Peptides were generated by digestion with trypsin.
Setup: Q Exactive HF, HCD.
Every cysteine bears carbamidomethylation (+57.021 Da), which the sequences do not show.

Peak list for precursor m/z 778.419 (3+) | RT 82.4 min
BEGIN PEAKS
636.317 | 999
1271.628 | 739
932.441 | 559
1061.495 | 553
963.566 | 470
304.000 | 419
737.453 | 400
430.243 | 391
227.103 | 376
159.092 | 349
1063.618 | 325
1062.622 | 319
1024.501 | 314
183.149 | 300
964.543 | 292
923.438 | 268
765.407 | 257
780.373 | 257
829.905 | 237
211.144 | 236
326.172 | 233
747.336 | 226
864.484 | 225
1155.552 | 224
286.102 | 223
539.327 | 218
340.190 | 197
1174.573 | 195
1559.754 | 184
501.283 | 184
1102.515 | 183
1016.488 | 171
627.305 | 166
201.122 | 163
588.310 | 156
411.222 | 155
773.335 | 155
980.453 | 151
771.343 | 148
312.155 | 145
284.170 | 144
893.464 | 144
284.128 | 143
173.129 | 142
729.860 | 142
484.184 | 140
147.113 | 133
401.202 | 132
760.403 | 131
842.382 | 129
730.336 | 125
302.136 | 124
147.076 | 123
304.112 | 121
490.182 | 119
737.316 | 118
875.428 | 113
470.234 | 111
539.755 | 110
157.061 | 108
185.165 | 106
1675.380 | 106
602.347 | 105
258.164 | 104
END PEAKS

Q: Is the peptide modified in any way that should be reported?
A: Nope.

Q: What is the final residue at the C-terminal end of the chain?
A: That is lysine (K).

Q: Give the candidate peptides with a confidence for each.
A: VVKPVDVPEVPLEGDTASAPWK
Confidence: 0.99

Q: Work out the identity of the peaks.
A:
147.113,y1
159.092,Imm-W
312.155,internal-PVD
326.172,internal-VPE
411.222,internal-PVDV
430.243,y3
501.283,y4
588.310,y5
627.305,y12-H2O++
636.317,y12++
737.453,b7
760.403,y7
875.428,y8
932.441,y9
963.566,b9
1061.495,y10
1062.622,b10
1063.618,b10 isotope
1174.573,y11
1271.628,y12

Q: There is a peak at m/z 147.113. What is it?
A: The ion y1 gives the peak at m/z 147.113; it corresponds to the last residue (K), charge 1+.